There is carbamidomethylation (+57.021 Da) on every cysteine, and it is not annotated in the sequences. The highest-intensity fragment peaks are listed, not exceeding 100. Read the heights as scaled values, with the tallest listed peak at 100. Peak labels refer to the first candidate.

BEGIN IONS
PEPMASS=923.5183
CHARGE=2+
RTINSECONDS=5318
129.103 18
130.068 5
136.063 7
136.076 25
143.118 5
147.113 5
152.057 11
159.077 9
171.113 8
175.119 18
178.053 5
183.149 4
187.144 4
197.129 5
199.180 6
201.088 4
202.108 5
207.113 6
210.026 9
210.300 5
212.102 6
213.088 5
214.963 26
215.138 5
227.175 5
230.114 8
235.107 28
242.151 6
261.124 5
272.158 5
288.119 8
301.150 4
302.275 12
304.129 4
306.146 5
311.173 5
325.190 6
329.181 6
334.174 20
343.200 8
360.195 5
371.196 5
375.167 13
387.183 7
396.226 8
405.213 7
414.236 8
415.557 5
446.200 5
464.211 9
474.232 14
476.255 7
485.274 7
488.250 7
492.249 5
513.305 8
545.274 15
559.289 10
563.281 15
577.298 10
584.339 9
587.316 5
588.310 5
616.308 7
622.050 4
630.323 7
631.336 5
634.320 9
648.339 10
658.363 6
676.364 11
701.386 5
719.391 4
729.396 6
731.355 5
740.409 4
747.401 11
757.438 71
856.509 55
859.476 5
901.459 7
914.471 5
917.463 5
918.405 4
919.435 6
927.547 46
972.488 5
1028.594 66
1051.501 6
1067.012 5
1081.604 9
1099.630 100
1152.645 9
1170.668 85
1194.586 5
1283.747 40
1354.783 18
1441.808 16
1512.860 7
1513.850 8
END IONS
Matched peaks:
m/z 136.076: imm(Y)
m/z 143.118: int(AV-CO)
m/z 159.077: int(AS)
m/z 171.113: int(AV)
m/z 175.119: y1
m/z 197.129: int(VP)
m/z 207.113: a2
m/z 212.102: int(ASA-H2O)
m/z 230.114: int(ASA)
m/z 235.107: b2
m/z 242.151: int(AVA)
m/z 272.158: int(SAL)
m/z 329.181: int(AVAS)
m/z 334.174: b3
m/z 405.213: b4
m/z 474.232: b5-H2O
m/z 492.249: b5
m/z 545.274: b6-H2O
m/z 563.281: b6
m/z 658.363: b7-H2O
m/z 676.364: b7
m/z 729.396: b8-H2O
m/z 740.409: y7-NH3
m/z 747.401: b8
m/z 757.438: y7
m/z 856.509: y8
m/z 927.547: y9
m/z 1028.594: y10
m/z 1081.604: y11-H2O
m/z 1099.630: y11
m/z 1152.645: y12-H2O
m/z 1170.668: y12
m/z 1283.747: y13
m/z 1354.783: y14
m/z 1441.808: y15
m/z 1512.860: y16
First choice: YAVASALAATAVPALVMAR
ID confidence: near certain
Modified residues: none
Elemental formula: C83H140N22O23S
Error: +2.1 ppm
From protein: Large ribosomal subunit protein uL4 C-terminal domain-containing protein (Esi_0454_0002, D7G1N6)
Protein's organism: Ectocarpus siliculosus
Observed mass: 1845.022 Da

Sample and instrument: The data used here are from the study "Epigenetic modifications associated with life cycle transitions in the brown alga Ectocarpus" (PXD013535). The sample is from Ectocarpus siliculosus. Recorded for this sample: strain: Ec32; material: histones from isolated nuclei; extract: acid-extracted histones, SDS-PAGE gel band, protease digest. Protein digestion was performed with trypsin. Spectra were recorded on Q Exactive HF-X using HCD fragmentation.